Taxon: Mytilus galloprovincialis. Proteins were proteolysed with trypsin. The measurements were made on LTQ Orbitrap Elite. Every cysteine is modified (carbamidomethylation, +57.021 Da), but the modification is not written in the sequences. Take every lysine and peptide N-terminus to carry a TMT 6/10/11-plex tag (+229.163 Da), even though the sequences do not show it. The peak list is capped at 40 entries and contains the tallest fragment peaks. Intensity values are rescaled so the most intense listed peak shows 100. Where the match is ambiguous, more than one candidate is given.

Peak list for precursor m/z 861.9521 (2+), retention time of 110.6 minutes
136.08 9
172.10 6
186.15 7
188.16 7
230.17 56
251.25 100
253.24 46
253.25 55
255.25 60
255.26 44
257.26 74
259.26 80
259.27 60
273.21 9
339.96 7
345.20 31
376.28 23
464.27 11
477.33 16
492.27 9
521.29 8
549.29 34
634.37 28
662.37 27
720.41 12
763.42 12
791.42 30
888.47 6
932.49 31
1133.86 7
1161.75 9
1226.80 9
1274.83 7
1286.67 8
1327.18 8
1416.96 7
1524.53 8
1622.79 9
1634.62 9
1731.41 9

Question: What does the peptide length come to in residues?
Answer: 11 residues.

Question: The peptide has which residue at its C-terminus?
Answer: K, lysine.

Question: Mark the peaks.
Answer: y1 +K = 376.28, y2 +T = 477.33, y4 +NE = 720.41, y6 +PD = 932.49, b1 +D = 345.20, b2 +F = 492.27, b3 +G = 549.29, b4 +L = 662.37, b5 +E = 791.42, b6 +P = 888.47, a2 = 464.27, a3 = 521.29, a4 = 634.37, a5 = 763.42, tag ion = 230.17

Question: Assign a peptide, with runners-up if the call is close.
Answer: DFGLEPDNETK 0.99

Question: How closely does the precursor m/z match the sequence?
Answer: Calc. m/z 861.9512, error +1.1 ppm.

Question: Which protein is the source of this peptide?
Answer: Alanine--tRNA ligase (MGAL_10B044432, A0A8B6C9A5), residues 143 to 153.

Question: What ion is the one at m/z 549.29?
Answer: The peak at m/z 549.29 is assigned to b3, which represents the first 3 residues (DFG), charge 1+.

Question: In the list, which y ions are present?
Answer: y1, y2, y4 and y6.